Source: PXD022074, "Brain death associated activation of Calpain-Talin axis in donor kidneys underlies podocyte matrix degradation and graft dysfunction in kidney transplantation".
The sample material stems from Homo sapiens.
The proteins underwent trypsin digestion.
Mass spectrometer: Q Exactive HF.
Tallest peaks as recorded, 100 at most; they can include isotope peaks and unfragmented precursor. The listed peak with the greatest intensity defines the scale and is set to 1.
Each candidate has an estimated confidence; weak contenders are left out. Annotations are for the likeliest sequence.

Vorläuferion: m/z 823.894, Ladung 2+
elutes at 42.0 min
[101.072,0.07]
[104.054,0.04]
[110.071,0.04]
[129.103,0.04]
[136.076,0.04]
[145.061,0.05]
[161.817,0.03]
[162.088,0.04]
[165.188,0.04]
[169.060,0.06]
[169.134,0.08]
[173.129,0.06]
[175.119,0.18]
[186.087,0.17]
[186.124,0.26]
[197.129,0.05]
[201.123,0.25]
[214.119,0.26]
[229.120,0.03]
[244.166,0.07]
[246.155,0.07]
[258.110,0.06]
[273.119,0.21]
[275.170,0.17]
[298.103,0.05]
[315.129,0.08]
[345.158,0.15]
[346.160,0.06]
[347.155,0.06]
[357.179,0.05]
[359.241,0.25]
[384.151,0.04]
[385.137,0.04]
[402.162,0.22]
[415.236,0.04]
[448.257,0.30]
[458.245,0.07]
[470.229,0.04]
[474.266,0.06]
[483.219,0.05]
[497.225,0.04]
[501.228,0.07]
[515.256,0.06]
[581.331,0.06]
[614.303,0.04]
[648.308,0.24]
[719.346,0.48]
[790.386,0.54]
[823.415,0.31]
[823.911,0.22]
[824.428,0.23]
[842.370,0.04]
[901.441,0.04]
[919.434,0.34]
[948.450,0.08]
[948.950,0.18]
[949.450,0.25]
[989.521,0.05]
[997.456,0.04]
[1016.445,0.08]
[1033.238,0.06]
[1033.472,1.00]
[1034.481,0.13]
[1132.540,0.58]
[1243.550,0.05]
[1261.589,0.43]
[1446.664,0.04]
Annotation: 175.119: y1 +R; 246.155: y2 +A; 359.241: y3 +I; 474.266: y4 +D; 648.308: y5 +C[Propionamide]; 719.346: y6 +A; 790.386: y7 +A; 919.434: y8 +E; 1033.472: y9 +N; 1132.540: y10 +V; 1261.589: y11 +E; 1446.664: y13 +GQ; 201.123: b2 +IS; 1016.445: y9-NH3; 173.129: a2; 145.061: internal-SG; 186.087: internal-GQ; 186.124: internal-VN-CO; 214.119: internal-VN; 229.120: internal-EV; 258.110: internal-QE; 273.119: internal-SGQ; 315.129: internal-GQE; 357.179: internal-QEV; 402.162: internal-SGQE; 101.072: Q immonium; 1034.481: y9+i
Leading candidate: ISGQEVNEAAC[Propionamide]DIAR (highly likely, 90%)
Modified residues: propionamide on C11
Elemental formula: C66H111N21O26S
Theoretical neutral mass: 1645.7730 Da
Share of listed intensity explained: 64%
Cleavages seen: 12 of 14
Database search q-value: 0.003
Species: Homo sapiens
Observed mass: 1645.773 Da
Order not shown by the fragments: I1-S2, G3-Q4